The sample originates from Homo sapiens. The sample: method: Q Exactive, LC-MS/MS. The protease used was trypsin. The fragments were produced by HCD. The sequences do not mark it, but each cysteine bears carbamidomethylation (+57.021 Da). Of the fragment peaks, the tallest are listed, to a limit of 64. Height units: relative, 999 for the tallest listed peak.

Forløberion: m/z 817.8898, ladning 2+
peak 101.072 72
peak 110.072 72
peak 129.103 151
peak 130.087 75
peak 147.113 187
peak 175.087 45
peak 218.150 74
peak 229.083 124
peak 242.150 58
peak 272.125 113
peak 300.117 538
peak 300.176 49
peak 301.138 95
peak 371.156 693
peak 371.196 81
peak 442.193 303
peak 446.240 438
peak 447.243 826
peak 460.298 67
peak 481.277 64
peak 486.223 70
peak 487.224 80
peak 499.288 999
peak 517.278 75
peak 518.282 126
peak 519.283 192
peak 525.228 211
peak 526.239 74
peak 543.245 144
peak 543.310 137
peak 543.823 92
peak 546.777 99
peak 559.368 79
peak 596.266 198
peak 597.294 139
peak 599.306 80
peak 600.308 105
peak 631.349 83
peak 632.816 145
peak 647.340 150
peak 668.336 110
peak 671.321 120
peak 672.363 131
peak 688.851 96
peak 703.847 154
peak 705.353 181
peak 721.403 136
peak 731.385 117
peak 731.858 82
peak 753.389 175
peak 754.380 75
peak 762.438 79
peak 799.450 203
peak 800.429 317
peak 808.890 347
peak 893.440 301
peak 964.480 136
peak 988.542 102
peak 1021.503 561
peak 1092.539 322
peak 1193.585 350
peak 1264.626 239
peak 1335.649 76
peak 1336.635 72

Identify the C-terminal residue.
K, that is, lysine.

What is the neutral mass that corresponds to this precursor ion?
With 1.00728 as the proton mass, (m/z − 1.00728) × 2 = 1633.765 Da.

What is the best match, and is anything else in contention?
[+42.0106]-ADAAATAGAGGSGTRSGSK, probability 99%

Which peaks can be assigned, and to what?
y1 = 147.113, y10 = 893.440, y11 = 964.480, y12 = 1021.503, y13 = 1092.539, y13(2+) = 546.777, y14 = 1193.585, y14(2+) = 597.294, y15 = 1264.626, y15(2+) = 632.816, y16 = 1335.649, y16(2+) = 668.336, y17(2+) = 703.847, b2 = 229.083, b3 = 300.117, b4 = 371.156, b5 = 442.193, b6 = 543.245, y1-H2O = 129.103, y1-NH3 = 130.087, y5-NH3 = 517.278, b6-H2O = 525.228, b7-H2O = 596.266, a3 = 272.125, prec-H2O(2+) = 808.890

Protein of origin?
Transcription initiation factor TFIID subunit 8 (TAF8, Q7Z7C8), residues 2 to 20.

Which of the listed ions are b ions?
b2, b3, b4, b5 and b6.

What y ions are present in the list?
y1, y10, y11, y12, y13, y14, y15, y16 and y17.